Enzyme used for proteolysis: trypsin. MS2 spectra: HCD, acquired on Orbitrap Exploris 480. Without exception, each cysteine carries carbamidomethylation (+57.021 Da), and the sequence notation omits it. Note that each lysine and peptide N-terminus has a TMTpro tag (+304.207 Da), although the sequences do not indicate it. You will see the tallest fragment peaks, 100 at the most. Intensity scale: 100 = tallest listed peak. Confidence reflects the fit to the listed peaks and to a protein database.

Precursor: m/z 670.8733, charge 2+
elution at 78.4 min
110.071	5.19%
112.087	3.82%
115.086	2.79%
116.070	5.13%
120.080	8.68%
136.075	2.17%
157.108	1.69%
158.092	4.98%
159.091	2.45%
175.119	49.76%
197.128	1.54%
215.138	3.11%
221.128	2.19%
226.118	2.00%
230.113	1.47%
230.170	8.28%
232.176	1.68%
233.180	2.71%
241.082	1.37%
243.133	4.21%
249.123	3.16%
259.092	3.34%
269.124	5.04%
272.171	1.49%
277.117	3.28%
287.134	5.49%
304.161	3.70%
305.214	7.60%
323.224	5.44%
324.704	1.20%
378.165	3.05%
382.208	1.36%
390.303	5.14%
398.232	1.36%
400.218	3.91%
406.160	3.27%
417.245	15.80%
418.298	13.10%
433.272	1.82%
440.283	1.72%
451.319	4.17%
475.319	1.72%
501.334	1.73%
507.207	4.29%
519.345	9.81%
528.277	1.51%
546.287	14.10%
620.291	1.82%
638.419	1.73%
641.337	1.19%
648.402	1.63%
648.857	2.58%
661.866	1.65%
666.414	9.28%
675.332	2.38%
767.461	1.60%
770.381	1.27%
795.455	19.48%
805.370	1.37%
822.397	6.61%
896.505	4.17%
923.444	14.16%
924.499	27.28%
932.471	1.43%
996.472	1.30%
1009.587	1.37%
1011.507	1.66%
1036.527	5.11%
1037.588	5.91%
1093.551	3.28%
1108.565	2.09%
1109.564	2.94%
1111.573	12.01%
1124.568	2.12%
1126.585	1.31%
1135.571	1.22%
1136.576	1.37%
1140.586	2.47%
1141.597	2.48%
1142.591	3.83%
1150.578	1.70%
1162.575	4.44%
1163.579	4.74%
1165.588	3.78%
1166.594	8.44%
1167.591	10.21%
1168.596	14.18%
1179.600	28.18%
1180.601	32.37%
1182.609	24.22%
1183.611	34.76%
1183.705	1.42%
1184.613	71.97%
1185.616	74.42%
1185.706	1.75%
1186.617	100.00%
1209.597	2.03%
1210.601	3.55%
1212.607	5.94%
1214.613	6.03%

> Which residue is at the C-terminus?
Arginine, symbol R.

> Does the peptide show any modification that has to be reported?
Negative.

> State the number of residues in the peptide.
Its length is 8 residues.

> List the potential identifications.
* LTFEELER [0.99]

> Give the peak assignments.
112.087 (immonium R-NH3), 120.080 (immonium F), 157.108 (y1-H2O), 158.092 (y1-NH3), 175.119 (y1), 287.134 (y2-NH3), 304.161 (y2), 305.214 (cleaved tag), 378.165 (int(TFE)), 390.303 (a1), 400.218 (y3-NH3), 406.160 (int(FEE)), 417.245 (y3), 418.298 (b1), 501.334 (b2-H2O), 507.207 (int(TFEE)), 519.345 (b2), 528.277 (y4-H2O), 546.287 (y4), 638.419 (a3), 648.402 (b3-H2O), 661.866 (precursor-H2O++), 666.414 (b3), 675.332 (y5), 767.461 (a4), 795.455 (b4), 805.370 (y6-NH3), 822.397 (y6), 896.505 (a5), 923.444 (y7), 924.499 (b5), 1009.587 (a6), 1037.588 (b6)

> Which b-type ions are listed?
b1, b2, b3, b4, b5 and b6.